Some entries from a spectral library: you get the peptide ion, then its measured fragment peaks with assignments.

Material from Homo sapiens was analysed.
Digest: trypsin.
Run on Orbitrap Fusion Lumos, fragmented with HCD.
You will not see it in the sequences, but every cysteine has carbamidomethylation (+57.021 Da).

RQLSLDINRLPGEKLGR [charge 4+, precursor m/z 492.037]
173.129	2	internal-LS-CO
175.119	4	y1+
197.165	2	?
201.123	13	internal-LS
209.093	3	?
220.142	3	?
226.119	11	?
227.102	3	?
228.134	3	internal-IN
229.118	6	internal-LD
232.141	13	y2+
234.140	5	b4-H2O++
242.187	2	internal-KL
243.145	19	b4++
268.133	2	?
284.124	4	internal-PGE
285.167	14	b2+
301.152	4	?
321.193	3	y6-H2O++
338.219	6	?
339.205	4	?
343.161	3	internal-DIN
345.225	16	y3+
356.230	12	?
370.256	7	a3+
392.720	12	?
398.252	16	b3+
440.216	4	?
454.231	2	?
457.288	7	a4+
467.273	19	b4-H2O+
469.315	5	?
471.258	2	?
485.284	34	b4+
501.316	14	?
513.308	2	?
531.086	2	?
540.324	3	?
566.330	5	?
567.320	2	?
570.367	6	?
570.833	3	?
582.348	5	?
584.341	8	?
591.355	5	?
598.369	11	b5+
612.345	2	?
630.359	5	?
641.413	3	?
684.387	4	y12++
687.380	12	?
696.373	2	b6-NH3+
713.396	41	b6+
741.423	3	?
756.441	3	y7+
766.422	4	?
767.412	4	?
784.432	100	?
826.481	4	b7+
897.517	21	?
940.523	4	b8+
1025.609	2	?
1068.617	2	?
1181.695	2	?
How sure: probable